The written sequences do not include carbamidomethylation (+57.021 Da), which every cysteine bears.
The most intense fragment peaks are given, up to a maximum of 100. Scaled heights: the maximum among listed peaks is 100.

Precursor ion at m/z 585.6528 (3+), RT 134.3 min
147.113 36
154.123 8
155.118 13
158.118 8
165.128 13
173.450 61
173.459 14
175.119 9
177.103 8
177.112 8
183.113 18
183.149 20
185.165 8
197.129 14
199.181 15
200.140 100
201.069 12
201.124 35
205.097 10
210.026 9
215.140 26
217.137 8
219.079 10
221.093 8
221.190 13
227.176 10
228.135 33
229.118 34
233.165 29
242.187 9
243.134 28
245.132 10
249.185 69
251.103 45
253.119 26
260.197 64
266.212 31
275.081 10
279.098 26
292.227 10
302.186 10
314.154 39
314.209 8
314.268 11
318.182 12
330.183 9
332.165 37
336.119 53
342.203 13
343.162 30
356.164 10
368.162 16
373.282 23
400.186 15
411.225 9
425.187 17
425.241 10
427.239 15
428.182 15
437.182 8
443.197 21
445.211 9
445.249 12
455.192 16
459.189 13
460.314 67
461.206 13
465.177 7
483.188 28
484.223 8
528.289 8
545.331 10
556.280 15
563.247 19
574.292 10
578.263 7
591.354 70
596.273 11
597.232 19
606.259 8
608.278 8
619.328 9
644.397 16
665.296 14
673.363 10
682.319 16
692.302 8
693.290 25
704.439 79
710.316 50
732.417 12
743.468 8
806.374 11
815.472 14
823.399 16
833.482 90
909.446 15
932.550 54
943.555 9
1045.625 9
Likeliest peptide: NIDYGFIVEIMSLLK
How sure: firm, 99%
Molecular formula: C82H131N17O23S
Calculated monoisotopic mass: 1753.9324 Da
Share of listed intensity explained: 50%
Source protein: Transport energizing protein, ExbD/TolR family (HMPREF0397_1029, D5RCU4)
Species: Fusobacterium nucleatum
Precursor neutral mass: 1753.937 Da
Stretches of unproven order: N1-I2, Y4-G5
Ions assigned: 147.113 y1+; 200.140 a2+; 228.135 b2+; 242.187 y2-H2O+; 260.197 y2+; 314.154 IMS-H2O internal; 314.209 SLL internal; 318.182 GFI internal; 332.165 IMS internal; 336.119 DYG internal; 342.203 IVE internal; 343.162 b3+; 368.162 YGF internal; 373.282 y3+; 445.249 IMSL internal; 460.314 y4+; 461.206 EIMS internal; 483.188 DYGF internal; 563.247 b5+; 591.354 y5+; 682.319 a6+; 692.302 b6-H2O+; 693.290 b6-NH3+; 704.439 y6+; 710.316 b6+; 806.374 b7-NH3+; 815.472 y7-H2O+; 823.399 b7+; 833.482 y7+; 932.550 y8+; 1045.625 y9+

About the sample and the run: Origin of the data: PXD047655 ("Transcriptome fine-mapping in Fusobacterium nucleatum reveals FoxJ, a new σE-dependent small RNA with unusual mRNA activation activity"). The sample under study is from Fusobacterium nucleatum subsp. nucleatum ATCC 23726. Sample conditions: strain: ATCC 23726; material: cells; genome: NZ_CP028109.1. Proteins were proteolysed with trypsin. For these measurements the instrument was Orbitrap Fusion and fragmentation was done by HCD.